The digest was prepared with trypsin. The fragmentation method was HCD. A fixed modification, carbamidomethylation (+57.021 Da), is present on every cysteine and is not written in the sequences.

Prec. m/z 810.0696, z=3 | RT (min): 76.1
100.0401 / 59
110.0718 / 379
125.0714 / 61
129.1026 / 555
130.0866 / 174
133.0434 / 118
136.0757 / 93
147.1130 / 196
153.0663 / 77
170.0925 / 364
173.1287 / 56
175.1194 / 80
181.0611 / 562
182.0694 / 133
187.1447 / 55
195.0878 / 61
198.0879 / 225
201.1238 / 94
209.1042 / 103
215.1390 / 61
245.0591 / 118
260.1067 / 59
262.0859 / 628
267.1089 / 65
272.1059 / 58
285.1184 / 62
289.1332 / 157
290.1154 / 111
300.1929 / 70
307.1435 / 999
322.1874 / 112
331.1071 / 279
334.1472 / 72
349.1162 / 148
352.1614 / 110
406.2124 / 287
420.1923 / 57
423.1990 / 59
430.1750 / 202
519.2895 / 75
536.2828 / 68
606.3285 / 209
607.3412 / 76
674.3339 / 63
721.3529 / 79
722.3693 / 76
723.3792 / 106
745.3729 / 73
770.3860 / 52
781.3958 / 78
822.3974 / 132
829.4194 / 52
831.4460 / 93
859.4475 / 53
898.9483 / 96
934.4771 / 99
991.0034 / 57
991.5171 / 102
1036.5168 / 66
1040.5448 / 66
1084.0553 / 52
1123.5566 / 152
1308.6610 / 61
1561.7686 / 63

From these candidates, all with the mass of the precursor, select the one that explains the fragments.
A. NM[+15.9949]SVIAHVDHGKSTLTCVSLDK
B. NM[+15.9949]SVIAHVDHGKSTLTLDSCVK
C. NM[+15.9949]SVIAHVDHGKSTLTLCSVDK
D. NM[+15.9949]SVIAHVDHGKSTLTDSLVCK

D, that is, NM[+15.9949]SVIAHVDHGKSTLTDSLVCK.

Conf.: 99%
Peaks accounted for:
mz,ion
110.0718,immonium H
129.1026,y1-H2O
130.0866,y1-NH3
133.0434,immonium C(cam)
147.1130,y1
173.1287,internal SL-CO
187.1447,internal TL-CO
195.0878,internal HG
198.0879,b2-CH4SO
201.1238,internal SL
209.1042,internal AH
215.1390,internal TL
245.0591,b2-NH3
260.1067,internal VC
262.0859,b2
285.1184,b3-CH4SO
289.1332,y2-H2O
290.1154,y2-NH3
300.1929,internal SVI
307.1435,y2
322.1874,internal IAH
331.1071,b3-H2O
349.1162,b3
352.1614,internal HVD
406.2124,y3
423.1990,internal AHVD
430.1750,b4-H2O
519.2895,y4
606.3285,y5
721.3529,y6
723.3792,y13^2+
822.3974,y7
898.9483,y16^2+
934.4771,y17^2+
991.0034,y18^2+
1036.5168,y9
1040.5448,y19^2+
1084.0553,y20^2+
1123.5566,y10
1308.6610,y12